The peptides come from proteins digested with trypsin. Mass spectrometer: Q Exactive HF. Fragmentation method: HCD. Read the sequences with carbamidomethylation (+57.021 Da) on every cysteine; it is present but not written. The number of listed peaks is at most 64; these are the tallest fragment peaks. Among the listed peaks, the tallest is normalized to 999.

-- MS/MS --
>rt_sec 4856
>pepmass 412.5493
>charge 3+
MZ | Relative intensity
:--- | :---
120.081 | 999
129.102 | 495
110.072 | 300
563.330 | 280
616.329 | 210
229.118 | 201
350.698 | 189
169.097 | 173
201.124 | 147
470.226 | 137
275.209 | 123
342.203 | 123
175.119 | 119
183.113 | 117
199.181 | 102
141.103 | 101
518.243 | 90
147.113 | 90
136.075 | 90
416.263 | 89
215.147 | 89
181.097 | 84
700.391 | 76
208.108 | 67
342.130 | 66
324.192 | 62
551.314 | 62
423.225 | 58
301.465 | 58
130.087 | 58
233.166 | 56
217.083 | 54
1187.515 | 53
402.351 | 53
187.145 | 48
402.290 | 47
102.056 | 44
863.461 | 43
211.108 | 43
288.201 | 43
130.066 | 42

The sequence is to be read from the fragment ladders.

Precursor at m/z 412.5493 and 3+, hence neutral mass 1234.626 Da.

Starting from water plus a proton (19.018), the y series reads from the C-terminus:
y1 175.119: +156.101 = R
y2 288.201: +113.082 = L/I
y3 416.263: +128.062 = Q
y4 563.330: +147.067 = F
y5 700.391: +137.061 = H
y6 863.461: +163.070 = Y
Final y -> MH+: 372.17 = possibly W + W

These steps get as far as [372.17 Da]YHFQLR, leaving the gaps open. Leu and Ile weigh the same, so both are written L.

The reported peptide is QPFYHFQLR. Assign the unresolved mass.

372.17 Da is QPF, whose residues add up to 372.180.
Total: 1234.625 Da calculated, 1234.626 Da from the precursor.

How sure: confident
Peaks accounted for:
* 175.119 = y1+
* 288.201 = y2+
* 416.263 = y3+
* 563.330 = y4+
* 700.391 = y5+
* 350.698 = y5++
* 863.461 = y6+
* 208.108 = b2-H2O+
* 518.243 = b4-H2O+
* 110.072 = Imm-H
* 120.081 = Imm-F
* 136.075 = Imm-Y